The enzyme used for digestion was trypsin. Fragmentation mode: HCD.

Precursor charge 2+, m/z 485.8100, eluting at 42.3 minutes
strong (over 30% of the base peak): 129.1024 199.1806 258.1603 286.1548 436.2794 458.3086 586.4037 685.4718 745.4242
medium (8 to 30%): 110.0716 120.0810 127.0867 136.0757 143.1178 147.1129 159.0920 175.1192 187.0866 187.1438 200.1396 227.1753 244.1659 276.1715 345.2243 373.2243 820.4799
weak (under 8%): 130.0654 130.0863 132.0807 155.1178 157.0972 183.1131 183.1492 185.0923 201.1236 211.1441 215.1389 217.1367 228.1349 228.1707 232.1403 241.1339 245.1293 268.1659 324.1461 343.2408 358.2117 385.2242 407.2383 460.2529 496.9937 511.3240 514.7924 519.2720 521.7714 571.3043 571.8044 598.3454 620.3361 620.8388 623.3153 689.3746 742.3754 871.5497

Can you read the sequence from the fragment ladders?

Precursor neutral mass is 969.605 Da (m/z 485.8100, charge state 2+).

y ladder, starting at 19.018 for water plus a proton, read from the C-terminus:
y1 175.1192: +156.1014 = R
y2 232.1403: +57.0211 = G
y3 345.2243: +113.0840 = L/I
y4 458.3086: +113.0843 = L/I
y5 586.4037: +128.0951 = K
y6 685.4718: +99.0681 = V
y7 871.5497: +186.0779 = W
Going from the last y ion to the whole peptide (MH+): 99.06 = V

b series, N-terminal end first, starting from the mass of a proton (1.007):
b2 286.1548: +285.1475 = possibly E + R, or V + W (order not shown)
b3 385.2242: +99.0694 = V

We match the spectrum to VWVKLIGR, calculated mass 969.612 Da. Caveat: nothing in these steps tells L from I.

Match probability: 90%
Annotation: 685.47 -> y6 | 586.40 -> y5 | 286.15 -> b2 | 458.31 -> y4 | 258.16 -> a2 | 436.28 -> y7++ | 199.18 -> internal LI-CO | 175.12 -> y1 | 345.22 -> y3 | 227.18 -> internal LI | 159.09 -> W immonium | 871.55 -> y7 | 228.17 -> internal VK | 343.24 -> y6++ | 232.14 -> y2 | 385.22 -> b3